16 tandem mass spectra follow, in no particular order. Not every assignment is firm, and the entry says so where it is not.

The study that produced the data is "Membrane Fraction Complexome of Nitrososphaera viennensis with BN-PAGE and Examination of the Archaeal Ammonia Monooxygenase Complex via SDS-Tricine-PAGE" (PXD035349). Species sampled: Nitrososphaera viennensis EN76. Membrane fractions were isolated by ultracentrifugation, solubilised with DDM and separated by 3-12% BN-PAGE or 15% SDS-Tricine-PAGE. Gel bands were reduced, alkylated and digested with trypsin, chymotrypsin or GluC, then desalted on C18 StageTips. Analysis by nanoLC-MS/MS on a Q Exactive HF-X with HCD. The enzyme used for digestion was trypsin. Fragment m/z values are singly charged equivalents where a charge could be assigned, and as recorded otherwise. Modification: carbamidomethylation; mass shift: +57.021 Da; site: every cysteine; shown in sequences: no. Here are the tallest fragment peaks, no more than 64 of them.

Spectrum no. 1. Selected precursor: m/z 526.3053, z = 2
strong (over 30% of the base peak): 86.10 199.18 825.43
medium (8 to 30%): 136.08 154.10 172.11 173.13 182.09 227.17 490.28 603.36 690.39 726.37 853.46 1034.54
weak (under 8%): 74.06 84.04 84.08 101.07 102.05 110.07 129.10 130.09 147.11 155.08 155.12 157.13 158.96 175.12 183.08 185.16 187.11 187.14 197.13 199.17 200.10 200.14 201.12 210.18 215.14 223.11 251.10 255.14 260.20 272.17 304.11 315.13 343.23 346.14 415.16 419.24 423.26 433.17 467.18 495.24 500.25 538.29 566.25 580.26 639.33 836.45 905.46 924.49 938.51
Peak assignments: 147.11 y1, 260.20 y2, 423.26 y3, 538.29 y4, 639.33 y5, 726.37 y6, 825.43 y7, 938.51 y8, 227.17 b2, 129.10 y1-H2O, 130.09 y1-NH3, 199.18 a2, 187.11 internal VS, 304.11 internal STD, 467.18 internal STDY, 74.06 immonium T, 84.08 immonium K-NH3, 86.10 immonium L/I, 136.08 immonium Y
Call: IIVSTDYLK
Confidence: 99%
Matched intensity: 49%; Cleavages seen: 8 of 8; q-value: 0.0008; Cleavage: one end was not made by the enzyme; Order taken from the database: none

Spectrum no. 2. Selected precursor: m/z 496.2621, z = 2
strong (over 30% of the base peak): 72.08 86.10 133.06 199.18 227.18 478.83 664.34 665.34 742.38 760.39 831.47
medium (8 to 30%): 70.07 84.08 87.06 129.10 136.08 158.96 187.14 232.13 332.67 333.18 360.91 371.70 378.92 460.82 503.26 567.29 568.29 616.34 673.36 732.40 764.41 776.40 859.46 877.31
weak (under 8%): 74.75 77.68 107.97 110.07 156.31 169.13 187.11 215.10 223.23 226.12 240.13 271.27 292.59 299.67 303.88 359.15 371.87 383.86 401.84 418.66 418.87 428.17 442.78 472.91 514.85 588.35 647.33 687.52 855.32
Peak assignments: 133.06 y1, 232.13 y2, 503.26 b5, 616.34 b6, 673.36 b7, 760.39 b8, 859.46 b9, 215.10 y2-NH3, 359.15 y4-NH3, 299.67 b6-H2O++, 742.38 b8-H2O, 371.70 b8-H2O++, 588.35 a6, 732.40 a8, 831.47 a9, 187.11 internal SV, 72.08 immonium V, 86.10 immonium L/I, 87.06 immonium N
Call: RGTTSLGSVN
Confidence: 99%
Matched intensity: 51%; Cleavages seen: 5 of 9; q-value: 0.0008; Cleavage: one end was not made by the enzyme; Order taken from the database: R1-S5

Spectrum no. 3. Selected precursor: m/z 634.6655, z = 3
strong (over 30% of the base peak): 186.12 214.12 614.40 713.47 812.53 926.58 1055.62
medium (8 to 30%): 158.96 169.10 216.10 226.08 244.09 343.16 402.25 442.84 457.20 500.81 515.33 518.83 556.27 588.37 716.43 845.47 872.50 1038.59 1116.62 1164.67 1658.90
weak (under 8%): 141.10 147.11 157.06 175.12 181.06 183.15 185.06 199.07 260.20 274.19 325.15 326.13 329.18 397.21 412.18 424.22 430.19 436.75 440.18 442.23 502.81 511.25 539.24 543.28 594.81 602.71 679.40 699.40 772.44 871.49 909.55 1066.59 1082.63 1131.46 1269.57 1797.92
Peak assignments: 147.11 y1, 260.20 y2, 588.37 y5, 716.43 y6, 845.47 y7, 1116.62 y10, 679.40 y12++, 772.44 y14++, 1658.90 y15, 244.09 b2, 699.40 y6-NH3, 226.08 b2-H2O, 216.10 a2
Call: NEN[Deamidated]GEKIGTIEQSLQIK
Confidence: 98%
Matched intensity: 17%; Cleavages seen: 9 of 16; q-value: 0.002; Order taken from the database: N1-E2, G4-E5, K6-I7, G8-I10, S13-Q15

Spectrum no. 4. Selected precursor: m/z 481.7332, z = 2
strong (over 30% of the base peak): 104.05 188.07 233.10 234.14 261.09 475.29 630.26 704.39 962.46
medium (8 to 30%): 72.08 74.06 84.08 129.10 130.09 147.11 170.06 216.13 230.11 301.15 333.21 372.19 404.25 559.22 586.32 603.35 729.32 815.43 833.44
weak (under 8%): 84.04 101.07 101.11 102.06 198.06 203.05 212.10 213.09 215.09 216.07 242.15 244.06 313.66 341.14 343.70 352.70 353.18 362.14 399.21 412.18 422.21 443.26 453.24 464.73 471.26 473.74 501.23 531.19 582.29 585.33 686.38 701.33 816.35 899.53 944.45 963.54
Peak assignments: 147.11 y1, 234.14 y2, 333.21 y3, 404.25 y4, 475.29 y5, 603.35 y6, 704.39 y7, 352.70 y7++, 815.43 y8, 559.22 b5, 630.26 b6, 729.32 b7, 816.35 b8, 129.10 y1-H2O, 130.09 y1-NH3, 216.13 y2-H2O, 585.33 y6-H2O, 586.32 y6-NH3, 686.38 y7-H2O, 343.70 y7-H2O++, 399.21 y8-H2O++, 701.33 a7, 962.46 precursor, 212.10 internal TQ-H2O, 213.09 internal E[Dehydrated]T, 230.11 internal TQ, 242.15 internal AAV, 301.15 internal TQA, 341.14 internal E[Dehydrated]TQ, 372.19 internal TQAA, 412.18 internal E[Dehydrated]TQA, 72.08 immonium V, 74.06 immonium T, 84.04 immonium Q-NH3, 84.08 immonium K-NH3, 101.07 immonium Q, 101.11 immonium K, 104.05 immonium M
Call: M[Oxidation]E[Dehydrated]TQAAVSK
Confidence: 90%
Matched intensity: 71%; Cleavages seen: 8 of 8; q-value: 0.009; Order taken from the database: none

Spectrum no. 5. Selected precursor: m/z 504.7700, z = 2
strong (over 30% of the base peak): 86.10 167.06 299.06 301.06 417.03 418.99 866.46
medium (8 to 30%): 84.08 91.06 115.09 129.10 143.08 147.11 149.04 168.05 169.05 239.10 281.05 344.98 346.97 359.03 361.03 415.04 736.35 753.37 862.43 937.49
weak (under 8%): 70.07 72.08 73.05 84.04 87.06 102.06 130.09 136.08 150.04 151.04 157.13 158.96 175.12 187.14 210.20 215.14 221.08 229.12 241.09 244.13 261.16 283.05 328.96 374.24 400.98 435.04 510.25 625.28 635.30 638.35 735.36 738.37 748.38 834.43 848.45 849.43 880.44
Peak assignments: 147.11 y1, 261.16 y2, 374.24 y3, 638.35 y5, 753.37 y6, 866.46 y7, 937.49 y8, 143.08 b2, 635.30 b6, 748.38 b7, 862.43 b8, 129.10 y1-H2O, 130.09 y1-NH3, 244.13 y2-NH3, 735.36 y6-H2O, 736.35 y6-NH3, 848.45 y7-H2O, 849.43 y7-NH3, 115.09 a2, 834.43 a8, 84.08 immonium K-NH3, 86.10 immonium L/I, 87.06 immonium N
Call: AAIDLELNK and a sodium ion in place of a proton (+21.982 Da), position not fixed by the fragments
Confidence: 90%

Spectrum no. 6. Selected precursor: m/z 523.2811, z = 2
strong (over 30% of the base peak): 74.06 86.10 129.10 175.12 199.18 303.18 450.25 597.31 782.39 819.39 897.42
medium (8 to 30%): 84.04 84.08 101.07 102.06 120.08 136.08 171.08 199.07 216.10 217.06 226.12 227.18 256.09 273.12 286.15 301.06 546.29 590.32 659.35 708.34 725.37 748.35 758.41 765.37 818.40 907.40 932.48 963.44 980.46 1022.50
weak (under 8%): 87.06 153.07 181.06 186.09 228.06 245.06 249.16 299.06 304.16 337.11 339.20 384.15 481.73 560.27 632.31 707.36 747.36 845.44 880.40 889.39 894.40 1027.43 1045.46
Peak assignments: 175.12 y1, 304.16 y2, 546.29 y4, 748.35 y6, 819.39 y7, 932.48 y8, 227.18 b2, 286.15 y2-H2O, 725.37 b7-NH3, 199.18 a2, 84.04 immonium E-H2O, 86.10 immonium L/I, 102.06 immonium E
Call: LLASN[Deamidated]LEER
Confidence: 95%
Matched intensity: 28%; Cleavages seen: 6 of 8; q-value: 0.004; Order taken from the database: S4-N5, L6-E7

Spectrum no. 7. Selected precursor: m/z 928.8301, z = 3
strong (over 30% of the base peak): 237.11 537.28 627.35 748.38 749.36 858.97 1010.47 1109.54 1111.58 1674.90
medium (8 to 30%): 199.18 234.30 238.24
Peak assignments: 537.28 y5, 749.36 y7, 1010.47 y9, 1109.54 y10, 627.35 b7, 1111.58 b12
Call: ISGNVGVTPTGQPLILQVFNPN[Deamidated]GAAYR
Confidence: 60%
Other candidates: another sequence or form (40%)

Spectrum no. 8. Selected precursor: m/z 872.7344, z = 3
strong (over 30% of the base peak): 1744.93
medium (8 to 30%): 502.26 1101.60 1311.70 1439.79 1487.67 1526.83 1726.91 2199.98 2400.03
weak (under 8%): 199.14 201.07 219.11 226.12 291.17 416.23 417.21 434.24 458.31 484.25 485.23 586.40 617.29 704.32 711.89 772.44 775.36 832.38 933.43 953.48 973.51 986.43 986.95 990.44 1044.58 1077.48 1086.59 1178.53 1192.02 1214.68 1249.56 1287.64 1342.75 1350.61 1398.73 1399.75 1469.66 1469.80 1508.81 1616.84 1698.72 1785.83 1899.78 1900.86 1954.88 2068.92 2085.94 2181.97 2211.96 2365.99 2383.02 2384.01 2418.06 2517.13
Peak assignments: 291.17 y3, 502.26 y5, 617.29 y6, 704.32 y7, 775.36 y8, 832.38 y9, 933.43 y10, 990.44 y11, 1077.48 y12, 1178.53 y13, 1249.56 y14, 1350.61 y15, 1487.67 y16, 1785.83 y19, 1900.86 y20, 2085.94 y22, 2199.98 y23, 2418.06 y24, 2517.13 y25, 199.14 b2, 417.21 b3, 484.25 y5-H2O, 485.23 y5-NH3, 1469.66 y16-H2O, 1954.88 y21-NH3, 2068.92 y22-NH3, 2181.97 y23-H2O, 2400.03 y24-H2O
Call: VVW[Dioxidation]NNADNAIHTATSGTGASDPNSGK
Confidence: 90%
Matched intensity: 41%; Cleavages seen: 19 of 25; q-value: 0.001; Order taken from the database: N5-A6, N8-I10, P22-N23, S24-K26

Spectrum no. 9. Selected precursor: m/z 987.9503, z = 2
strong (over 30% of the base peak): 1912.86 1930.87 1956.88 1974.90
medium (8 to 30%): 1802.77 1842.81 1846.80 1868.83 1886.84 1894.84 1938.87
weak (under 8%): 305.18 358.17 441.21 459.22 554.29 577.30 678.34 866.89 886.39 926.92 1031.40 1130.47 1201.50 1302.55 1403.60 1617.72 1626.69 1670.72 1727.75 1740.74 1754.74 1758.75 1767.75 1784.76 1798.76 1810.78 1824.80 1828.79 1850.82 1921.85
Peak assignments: 305.18 y3, 577.30 y6, 678.34 y7, 1031.40 y10, 1130.47 y11, 1201.50 y12, 1302.55 y13, 1403.60 y14, 1617.72 y16, 358.17 b4, 459.22 b5, 1670.72 b17, 1828.79 b19, 441.21 b5-H2O, 554.29 b6-H2O, 1754.74 b18-NH3, 1810.78 b19-H2O, 1974.90 precursor
Call: SGVNTLTTAVGEETGTNTGK, carrying a calcium ion in place of two protons (+37.947 Da) at an undetermined site
Confidence: 40%
Other candidates: another sequence or form (60%)

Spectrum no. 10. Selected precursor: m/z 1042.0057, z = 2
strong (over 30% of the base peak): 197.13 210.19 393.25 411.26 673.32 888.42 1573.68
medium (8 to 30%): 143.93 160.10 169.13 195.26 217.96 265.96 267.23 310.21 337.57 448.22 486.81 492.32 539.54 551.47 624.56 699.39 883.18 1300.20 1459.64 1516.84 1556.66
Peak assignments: 448.22 y4, 673.32 y6, 888.42 y8, 1459.64 y13, 1573.68 y14, 197.13 b2, 310.21 b3, 411.26 b4, 1556.66 y14-NH3, 393.25 b4-H2O, 492.32 b5-H2O, 169.13 a2
Call: [Delta:H(2)C(2)]-VAITVNDNDLNTNPQGTDR
Confidence: 40%
Other candidates: another sequence or form (60%)

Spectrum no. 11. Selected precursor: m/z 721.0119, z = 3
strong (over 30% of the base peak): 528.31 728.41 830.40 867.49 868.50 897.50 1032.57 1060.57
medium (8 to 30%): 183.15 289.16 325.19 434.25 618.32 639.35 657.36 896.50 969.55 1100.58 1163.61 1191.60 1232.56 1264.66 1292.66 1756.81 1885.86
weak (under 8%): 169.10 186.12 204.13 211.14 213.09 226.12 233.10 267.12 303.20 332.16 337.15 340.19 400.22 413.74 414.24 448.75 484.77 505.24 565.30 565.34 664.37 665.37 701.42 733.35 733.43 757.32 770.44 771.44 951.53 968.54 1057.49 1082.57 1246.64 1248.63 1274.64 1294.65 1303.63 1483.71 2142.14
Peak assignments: 289.16 y2, 505.24 y4, 618.32 y5, 733.35 y6, 830.40 y7, 1246.64 y11, 1756.81 y16, 1885.86 y17, 1232.56 b11
Call: FKETGDNTGIFVPDITDNR with a sodium ion in place of a proton (+21.982 Da); the site is not settled
Confidence: 40%
Other candidates: another sequence or form (60%)

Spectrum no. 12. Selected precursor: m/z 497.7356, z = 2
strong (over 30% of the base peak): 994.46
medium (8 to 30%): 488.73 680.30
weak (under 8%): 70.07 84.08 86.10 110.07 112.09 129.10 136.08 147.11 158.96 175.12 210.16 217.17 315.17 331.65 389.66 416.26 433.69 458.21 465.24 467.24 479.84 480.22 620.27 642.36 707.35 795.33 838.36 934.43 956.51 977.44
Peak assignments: 175.12 y1, 416.26 y4, 680.30 y6, 795.33 y7, 433.69 y8++, 315.17 b3, 331.65 y6-H2O++, 389.66 y7-NH3++, 488.73 precursor-H2O++, 994.46 precursor, 70.07 immonium P, 84.08 immonium K-NH3, 86.10 immonium L/I, 112.09 immonium R-NH3
Call: KADPEAIGR + a calcium ion in place of two protons (+37.947 Da) (site open)
Confidence: 90%

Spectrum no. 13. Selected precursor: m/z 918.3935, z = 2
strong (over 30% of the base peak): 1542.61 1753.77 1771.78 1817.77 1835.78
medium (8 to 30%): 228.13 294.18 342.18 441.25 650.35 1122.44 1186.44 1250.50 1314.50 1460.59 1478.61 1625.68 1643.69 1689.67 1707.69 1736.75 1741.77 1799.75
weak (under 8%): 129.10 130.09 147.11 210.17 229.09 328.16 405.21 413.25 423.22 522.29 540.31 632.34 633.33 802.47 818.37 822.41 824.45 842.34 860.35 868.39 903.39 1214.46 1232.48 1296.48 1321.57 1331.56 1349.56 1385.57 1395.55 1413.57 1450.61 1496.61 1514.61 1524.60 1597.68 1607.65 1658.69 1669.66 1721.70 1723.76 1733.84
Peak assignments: 147.11 y1, 294.18 y2, 423.22 y3, 522.29 y4, 650.35 y5, 1296.48 y11, 1395.55 y12, 228.13 b2, 342.18 b3, 441.25 b4, 540.31 b5, 1186.44 b11, 1314.50 b12, 1413.57 b13, 1542.61 b14, 1689.67 b15, 129.10 y1-H2O, 130.09 y1-NH3, 405.21 y3-H2O, 632.34 y5-H2O, 633.33 y5-NH3, 1232.48 y11-CH4SO, 1658.69 y15-CH4SO, 1122.44 b11-CH4SO, 1250.50 b12-CH4SO, 1349.56 b13-CH4SO, 1478.61 b14-CH4SO, 1524.60 b14-H2O, 1625.68 b15-CH4SO, 413.25 a4, 1385.57 a13, 1514.61 a14, 1835.78 precursor, 328.16 internal NNV
Call: INNVVSM[Oxidation]SDGDQVEFK plus a calcium ion in place of two protons (+37.947 Da), site not determined
Confidence: 90%

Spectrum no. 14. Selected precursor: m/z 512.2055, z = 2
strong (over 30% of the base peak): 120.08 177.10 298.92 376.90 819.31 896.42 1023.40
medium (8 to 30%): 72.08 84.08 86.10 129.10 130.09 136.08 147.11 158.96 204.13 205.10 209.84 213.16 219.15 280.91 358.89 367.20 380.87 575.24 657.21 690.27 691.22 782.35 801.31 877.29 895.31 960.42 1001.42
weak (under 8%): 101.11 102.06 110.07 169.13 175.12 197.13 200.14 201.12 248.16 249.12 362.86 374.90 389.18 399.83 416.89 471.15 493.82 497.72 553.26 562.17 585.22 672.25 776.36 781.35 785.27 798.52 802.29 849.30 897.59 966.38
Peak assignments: 147.11 y1, 204.13 y2, 367.20 y3, 575.24 y5, 690.27 y6, 819.31 y7, 966.38 y8, 205.10 b2, 657.21 b6, 877.29 b8, 129.10 y1-H2O, 130.09 y1-NH3, 672.25 y6-H2O, 801.31 y7-H2O, 177.10 a2, 849.30 a8, 1023.40 precursor, 84.08 immonium K-NH3, 101.11 immonium K, 102.06 immonium E, 120.08 immonium F, 136.08 immonium Y
Call: GFEDADYGK with a sodium ion in place of a proton (+21.982 Da); the site is not settled
Confidence: 90%

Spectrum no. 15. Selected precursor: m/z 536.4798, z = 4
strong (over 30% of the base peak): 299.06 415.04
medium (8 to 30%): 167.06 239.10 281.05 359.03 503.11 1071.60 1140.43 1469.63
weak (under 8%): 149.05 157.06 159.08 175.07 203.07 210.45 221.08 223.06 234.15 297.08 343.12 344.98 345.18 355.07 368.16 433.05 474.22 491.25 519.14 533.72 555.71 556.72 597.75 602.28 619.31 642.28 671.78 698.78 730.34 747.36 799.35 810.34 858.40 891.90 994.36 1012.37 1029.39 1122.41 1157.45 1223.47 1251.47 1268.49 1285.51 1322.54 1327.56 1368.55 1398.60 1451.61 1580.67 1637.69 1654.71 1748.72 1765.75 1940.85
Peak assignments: none
Call: no confident match

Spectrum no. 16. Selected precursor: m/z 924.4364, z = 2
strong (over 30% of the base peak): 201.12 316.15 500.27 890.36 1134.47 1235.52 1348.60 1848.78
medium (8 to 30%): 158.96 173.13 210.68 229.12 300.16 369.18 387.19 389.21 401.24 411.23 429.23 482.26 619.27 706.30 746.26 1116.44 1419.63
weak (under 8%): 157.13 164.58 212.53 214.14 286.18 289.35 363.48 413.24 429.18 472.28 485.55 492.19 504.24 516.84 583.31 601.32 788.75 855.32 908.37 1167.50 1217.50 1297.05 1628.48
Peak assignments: 389.21 y4, 504.24 y5, 619.27 y6, 706.30 y7, 908.37 y8, 1134.47 y10, 1235.52 y11, 1348.60 y12, 1419.63 y13, 201.12 b2, 316.15 b3, 429.23 b4, 500.27 b5, 890.36 y8-H2O, 1217.50 y11-H2O, 411.23 b4-H2O, 482.26 b5-H2O, 173.13 a2, 401.24 a4, 472.28 a5, 229.12 internal LD, 286.18 internal AIT, 300.16 internal DIA, 413.24 internal LDIA, 429.18 internal PEW[Oxidation], 746.26 internal PEW[Oxidation]SDD
Call: SLDIAITPEW[Oxidation]SDDGNAK
Confidence: 75%
Other candidates: another sequence or form (25%)